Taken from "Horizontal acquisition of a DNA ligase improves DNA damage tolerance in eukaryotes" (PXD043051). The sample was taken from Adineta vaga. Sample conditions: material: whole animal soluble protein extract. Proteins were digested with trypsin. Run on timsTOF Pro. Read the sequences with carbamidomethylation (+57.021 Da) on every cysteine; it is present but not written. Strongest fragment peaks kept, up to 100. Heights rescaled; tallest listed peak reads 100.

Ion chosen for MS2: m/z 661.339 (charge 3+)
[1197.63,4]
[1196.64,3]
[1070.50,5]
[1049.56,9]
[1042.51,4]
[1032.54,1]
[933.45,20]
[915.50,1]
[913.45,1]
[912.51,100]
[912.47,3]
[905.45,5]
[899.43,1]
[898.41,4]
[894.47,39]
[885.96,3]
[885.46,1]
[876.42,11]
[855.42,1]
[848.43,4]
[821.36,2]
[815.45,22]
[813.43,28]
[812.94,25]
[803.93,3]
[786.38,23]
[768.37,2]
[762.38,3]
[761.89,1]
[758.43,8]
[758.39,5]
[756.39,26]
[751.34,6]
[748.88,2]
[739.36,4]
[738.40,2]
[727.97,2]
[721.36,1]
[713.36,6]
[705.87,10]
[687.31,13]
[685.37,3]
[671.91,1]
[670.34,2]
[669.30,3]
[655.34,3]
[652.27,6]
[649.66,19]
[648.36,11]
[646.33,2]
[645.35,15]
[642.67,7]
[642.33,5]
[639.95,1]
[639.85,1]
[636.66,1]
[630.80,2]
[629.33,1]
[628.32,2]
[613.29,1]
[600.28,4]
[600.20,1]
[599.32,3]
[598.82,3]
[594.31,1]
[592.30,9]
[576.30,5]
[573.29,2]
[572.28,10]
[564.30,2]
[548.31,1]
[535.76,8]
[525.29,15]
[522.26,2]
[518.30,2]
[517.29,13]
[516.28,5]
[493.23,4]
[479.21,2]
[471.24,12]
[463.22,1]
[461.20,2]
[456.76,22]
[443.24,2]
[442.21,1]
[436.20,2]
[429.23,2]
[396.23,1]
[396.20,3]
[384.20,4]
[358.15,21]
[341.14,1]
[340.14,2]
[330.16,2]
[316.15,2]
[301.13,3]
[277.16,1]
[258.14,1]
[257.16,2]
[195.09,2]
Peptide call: GHYITDVFHPGLQGWVR (confidence 0.99)
Chemical formula: C93H132N26O23
Intensity explained: 79%
Bonds covered: 13 of 16
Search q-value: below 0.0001
Precursor neutral mass: 1980.995 Da
Order not shown by the fragments: G14-R17
Ions assigned: 912.51: y8, 894.47: y15(2+), 813.43: y14(2+) isotope, 756.39: y13(2+), 812.94: y14(2+), 786.38: b7, 456.76: y8(2+), 815.45: y7, 358.15: b3, 933.45: b8, 525.29: y9(2+), 645.35: y5, 687.31: b6, 517.29: y4, 471.24: b4, 648.36: y11(2+), 705.87: y12(2+), 572.28: b5, 1049.56: y9, 758.43: y6, 535.76: b9(2+), 642.67: y16(3+) isotope, 758.39: a7, 905.45: a8, 642.33: y16(3+), 1070.50: b9, 493.23: internal YITD, 1042.51: a9, 1197.63: y10 isotope, 384.20: internal VFH, 599.32: y10(2+) isotope, 301.13: internal HY, 1196.64: y10, 598.82: y10(2+), 669.30: b6-H2O, 885.96: y15-NH3(2+), 803.93: y14-H2O(2+), 655.34: parent-H2O(3+), 768.37: b7-H2O, 443.24: y3-NH3, 340.14: b3-H2O, 195.09: b2, 628.32: y5-NH3, 330.16: internal ITD, 257.16: y2-NH3, 316.15: internal TDV, 1032.54: y9-NH3, 885.46: y15-H2O(2+), 396.23: internal PGLQ, 463.22: internal TDVF